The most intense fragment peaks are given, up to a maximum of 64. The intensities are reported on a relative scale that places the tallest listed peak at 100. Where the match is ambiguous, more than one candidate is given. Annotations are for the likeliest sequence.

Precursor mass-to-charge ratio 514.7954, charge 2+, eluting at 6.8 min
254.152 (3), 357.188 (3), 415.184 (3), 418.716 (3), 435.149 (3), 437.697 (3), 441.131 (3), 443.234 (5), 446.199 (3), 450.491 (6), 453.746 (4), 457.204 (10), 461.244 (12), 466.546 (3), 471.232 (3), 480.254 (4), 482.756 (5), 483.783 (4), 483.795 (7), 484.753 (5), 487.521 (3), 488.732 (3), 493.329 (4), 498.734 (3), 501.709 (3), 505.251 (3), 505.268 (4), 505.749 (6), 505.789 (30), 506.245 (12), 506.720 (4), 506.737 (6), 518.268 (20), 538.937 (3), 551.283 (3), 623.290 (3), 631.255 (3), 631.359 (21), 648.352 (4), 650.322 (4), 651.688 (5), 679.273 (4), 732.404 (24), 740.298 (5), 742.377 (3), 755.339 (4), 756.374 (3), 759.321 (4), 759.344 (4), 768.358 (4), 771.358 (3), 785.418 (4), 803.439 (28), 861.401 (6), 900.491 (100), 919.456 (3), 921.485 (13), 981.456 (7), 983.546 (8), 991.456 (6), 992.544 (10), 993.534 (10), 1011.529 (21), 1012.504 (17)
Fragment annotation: 461.244 = y4+, 518.268 = y5+, 631.359 = y6+, 732.404 = y7+, 803.439 = y8+, 900.491 = y9+, 443.234 = y4-H2O+, 785.418 = y8-H2O+, 505.789 = precursor-H2O++
Sequence: KPATLGANTR (prob. 99%)
Molecular formula: C43H77N15O14
Calculated monoisotopic mass: 1027.5774 Da
Matched intensity: 46%
Measured neutral mass: 1027.576 Da
Order taken from the database: A7-R10

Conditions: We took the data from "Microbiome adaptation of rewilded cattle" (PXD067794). Material from Bos taurus was analysed. Recorded for this sample: material: feces; setting: rewilded free-ranging herd, forest and coastal foraging; extract: microbial cell protein, in-gel tryptic digest. The proteins had been digested by trypsin. Instrument used: timsTOF Pro.